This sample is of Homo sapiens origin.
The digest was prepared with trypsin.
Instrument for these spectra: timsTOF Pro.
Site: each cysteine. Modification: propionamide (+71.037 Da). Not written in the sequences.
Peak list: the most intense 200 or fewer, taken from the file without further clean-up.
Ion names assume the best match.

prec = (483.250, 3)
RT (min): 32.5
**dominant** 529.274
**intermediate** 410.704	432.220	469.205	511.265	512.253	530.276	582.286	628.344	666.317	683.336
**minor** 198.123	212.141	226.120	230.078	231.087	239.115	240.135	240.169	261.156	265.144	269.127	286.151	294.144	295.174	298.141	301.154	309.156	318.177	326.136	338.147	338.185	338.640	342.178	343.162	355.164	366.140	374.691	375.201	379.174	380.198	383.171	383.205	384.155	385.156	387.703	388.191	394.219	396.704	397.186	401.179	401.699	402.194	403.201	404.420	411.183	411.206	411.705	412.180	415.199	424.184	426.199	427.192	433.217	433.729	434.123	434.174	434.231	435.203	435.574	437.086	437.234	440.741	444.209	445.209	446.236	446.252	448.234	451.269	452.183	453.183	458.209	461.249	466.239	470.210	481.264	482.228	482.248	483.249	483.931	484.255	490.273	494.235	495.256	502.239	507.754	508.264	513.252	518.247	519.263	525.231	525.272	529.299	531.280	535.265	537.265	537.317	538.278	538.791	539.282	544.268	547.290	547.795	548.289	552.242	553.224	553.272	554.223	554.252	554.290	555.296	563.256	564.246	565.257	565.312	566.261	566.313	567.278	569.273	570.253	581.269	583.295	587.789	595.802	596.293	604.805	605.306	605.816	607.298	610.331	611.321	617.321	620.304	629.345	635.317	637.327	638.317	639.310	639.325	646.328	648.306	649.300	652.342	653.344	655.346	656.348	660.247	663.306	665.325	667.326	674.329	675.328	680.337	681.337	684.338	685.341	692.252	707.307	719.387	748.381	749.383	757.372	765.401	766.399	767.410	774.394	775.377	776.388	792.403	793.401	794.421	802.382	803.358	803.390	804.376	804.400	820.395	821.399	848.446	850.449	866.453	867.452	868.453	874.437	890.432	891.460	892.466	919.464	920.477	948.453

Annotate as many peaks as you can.
y2 +YR: 338.185
y3 +Q: 466.239
y4 +T: 567.278
y5 +A: 638.317
y7 +PG: 792.403
y7^2: 396.704
y8 +V: 891.460
y8^2: 446.236
y10^2 +SP: 538.278
y5-H2O: 620.304
y7-H2O: 774.394
y7-NH3: 775.377
y7-H2O^2: 387.703
y7-NH3^2: 388.191
y8-NH3: 874.437
y8-H2O^2: 437.234
y10-H2O^2: 529.274
y12-NH3^2: 666.317
precursor^3: 483.249
int(PGA): 226.120
y5 M+1: 639.325
y7 M+1: 793.401

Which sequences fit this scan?
VSWSPVPGATQYR
Confidence: 98%